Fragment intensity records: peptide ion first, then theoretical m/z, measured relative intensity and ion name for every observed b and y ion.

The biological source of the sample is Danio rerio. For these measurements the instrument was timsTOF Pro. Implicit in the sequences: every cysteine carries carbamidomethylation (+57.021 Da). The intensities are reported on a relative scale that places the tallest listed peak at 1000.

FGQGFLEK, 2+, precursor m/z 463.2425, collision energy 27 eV
205.097 , 129 [b2]
276.155 , 171 [y2]
333.156 , 371 [b3]
389.239 , 571 [y3]
390.177 , 294 [b4]
536.308 , 147 [y4]
593.329 , 718 [y5]
721.388 , 523 [y6]
778.409 , 1000 [y7]

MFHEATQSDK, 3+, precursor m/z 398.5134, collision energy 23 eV
262.140 , 593 [y2]
308.631 , 568 [b5^2+]
349.172 , 790 [y3]
359.155 , 568 [b6^2+]
416.175 , 778 [b3]
458.212 , 1000 [y8^2+]
477.230 , 691 [y4]
531.746 , 654 [y9^2+]
545.218 , 667 [b4]
578.278 , 111 [y5]
616.255 , 642 [b5]
649.315 , 284 [y6]
717.302 , 531 [b6]
778.358 , 259 [y7]
915.417 , 469 [y8]

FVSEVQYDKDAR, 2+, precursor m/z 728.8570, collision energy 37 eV
246.156 , 611 [y2]
247.144 , 778 [b2]
334.176 , 533 [b3]
361.183 , 733 [y3]
463.219 , 711 [b4]
489.278 , 767 [y4]
562.287 , 422 [b5]
604.305 , 722 [y5]
690.346 , 367 [b6]
767.368 , 1000 [y6]
895.427 , 889 [y7]
994.495 , 300 [y8]
1123.538 , 789 [y9]
1210.570 , 111 [y10]
1211.558 , 100 [b10]

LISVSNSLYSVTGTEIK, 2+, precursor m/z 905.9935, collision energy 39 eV
227.175 , 123 [b2]
260.197 , 740 [y2]
314.207 , 315 [b3]
389.239 , 712 [y3]
413.276 , 726 [b4]
490.287 , 425 [y4]
500.308 , 781 [b5]
547.309 , 685 [y5]
614.351 , 260 [b6]
648.356 , 247 [y6]
701.383 , 452 [b7]
747.425 , 370 [y7]
814.467 , 1000 [b8]
834.457 , 712 [y8]
997.520 , 384 [y9]
1064.562 , 260 [b10]
1110.604 , 329 [y10]
1197.636 , 534 [y11]
1311.679 , 151 [y12]
1398.711 , 822 [y13]

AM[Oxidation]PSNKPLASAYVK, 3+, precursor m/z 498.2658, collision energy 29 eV
246.181 , 44 [y2]
284.160 , 54 [y5^2+]
323.155 , 197 [b6^2+]
409.245 , 488 [y3]
424.747 , 153 [y8^2+]
428.223 , 227 [b8^2+]
480.282 , 148 [y4]
488.795 , 222 [y9^2+]
507.258 , 123 [b10^2+]
545.816 , 360 [y10^2+]
567.314 , 1000 [y5]
589.332 , 296 [y11^2+]
637.859 , 434 [y12^2+]
638.351 , 527 [y6]
645.302 , 103 [b6]
751.435 , 123 [y7]
848.488 , 335 [y8]
976.583 , 44 [y9]
1013.508 , 197 [b10]
1084.546 , 310 [b11]
1090.625 , 94 [y10]

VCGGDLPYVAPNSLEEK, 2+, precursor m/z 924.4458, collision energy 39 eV
260.106 , 383 [b2]
317.128 , 766 [b3]
374.149 , 404 [b4]
405.198 , 479 [y3]
489.176 , 521 [b5]
518.282 , 96 [y4]
602.260 , 458 [b6]
605.314 , 649 [y5]
699.313 , 287 [b7]
719.357 , 255 [y6]
816.410 , 915 [y7]
862.376 , 340 [b8]
887.447 , 1000 [y8]
961.445 , 458 [b9]
986.515 , 266 [y9]
1032.482 , 511 [b10]
1246.631 , 277 [y11]
1359.715 , 255 [y12]

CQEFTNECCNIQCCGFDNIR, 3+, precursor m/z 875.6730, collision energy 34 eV
288.203 , 391 [y2]
289.096 , 522 [b2]
402.246 , 377 [y3]
418.139 , 609 [b3]
441.200 , 797 [y7^2+]
517.273 , 609 [y4]
521.216 , 826 [y8^2+]
565.208 , 681 [b4]
585.245 , 855 [y9^2+]
641.787 , 739 [y10^2+]
664.341 , 551 [y5]
666.255 , 739 [b5]
698.808 , 420 [y11^2+]
721.363 , 565 [y6]
778.824 , 652 [y12^2+]
780.298 , 478 [b6]
858.839 , 406 [y13^2+]
881.393 , 406 [y7]
909.341 , 319 [b7]
980.382 , 145 [y15^2+]
1030.906 , 1000 [y16^2+]
1041.424 , 565 [y8]
1069.371 , 130 [b8]
1168.961 , 304 [y18^2+]
1169.483 , 275 [y9]
1229.402 , 377 [b9]
1282.567 , 304 [y10]
1343.445 , 319 [b10]
1584.588 , 145 [b12]

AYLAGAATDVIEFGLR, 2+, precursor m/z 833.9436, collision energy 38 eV
235.108 , 278 [b2]
288.203 , 100 [y2]
345.224 , 167 [y3]
348.192 , 1000 [b3]
419.229 , 56 [b4]
476.250 , 129 [b5]
492.293 , 38 [y4]
547.287 , 30 [b6]
618.325 , 99 [b7]
621.336 , 103 [y5]
719.372 , 67 [b8]
734.420 , 189 [y6]
833.488 , 45 [y7]
834.399 , 62 [b9]
933.468 , 56 [b10]
948.515 , 131 [y8]
1046.552 , 30 [b11]
1049.563 , 31 [y9]
1120.600 , 49 [y10]
1175.594 , 40 [b12]
1191.637 , 40 [y11]
1248.658 , 38 [y12]
1319.695 , 30 [y13]
1322.663 , 12 [b13]
1432.779 , 90 [y14]

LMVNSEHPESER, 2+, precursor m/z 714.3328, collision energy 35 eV
245.132 , 717 [b2]
344.200 , 900 [b3]
391.194 , 150 [y3]
520.236 , 700 [y4]
545.275 , 917 [b5]
617.289 , 883 [y5]
754.348 , 1000 [y6]
811.377 , 350 [b7]
883.390 , 633 [y7]
970.422 , 467 [y8]
1037.472 , 150 [b9]
1084.465 , 650 [y9]
1183.534 , 333 [y10]

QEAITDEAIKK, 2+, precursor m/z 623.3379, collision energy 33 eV
258.108 , 398 [b2]
275.208 , 449 [y2]
329.146 , 92 [b3]
459.329 , 694 [y4]
588.372 , 102 [y5]
703.398 , 92 [y6]
804.446 , 1000 [y7]
917.530 , 204 [y8]
988.567 , 235 [y9]

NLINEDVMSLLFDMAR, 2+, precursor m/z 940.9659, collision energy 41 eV
228.134 , 435 [b2]
246.156 , 339 [y2]
341.218 , 1000 [b3]
377.197 , 374 [y3]
455.261 , 922 [b4]
492.223 , 504 [y4]
584.304 , 557 [b5]
639.292 , 574 [y5]
699.331 , 739 [b6]
752.376 , 209 [y6]
798.399 , 365 [b7]
865.460 , 130 [y7]
929.440 , 87 [b8]
952.492 , 183 [y8]
1016.472 , 435 [b9]
1083.533 , 235 [y9]
1182.601 , 391 [y10]
1297.628 , 191 [y11]

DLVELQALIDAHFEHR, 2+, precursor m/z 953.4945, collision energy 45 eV
229.118 , 561 [b2]
312.178 , 606 [y2]
328.187 , 970 [b3]
441.220 , 409 [y3]
457.229 , 1000 [b4]
570.313 , 402 [b5]
588.289 , 538 [y4]
698.372 , 151 [b6]
725.348 , 318 [y5]
769.409 , 424 [b7]
796.385 , 470 [y6]
882.493 , 197 [b8]
911.412 , 591 [y7]
1024.496 , 212 [y8]
1137.580 , 447 [y9]
1181.641 , 174 [b11]
1208.617 , 99 [y10]
1336.676 , 409 [y11]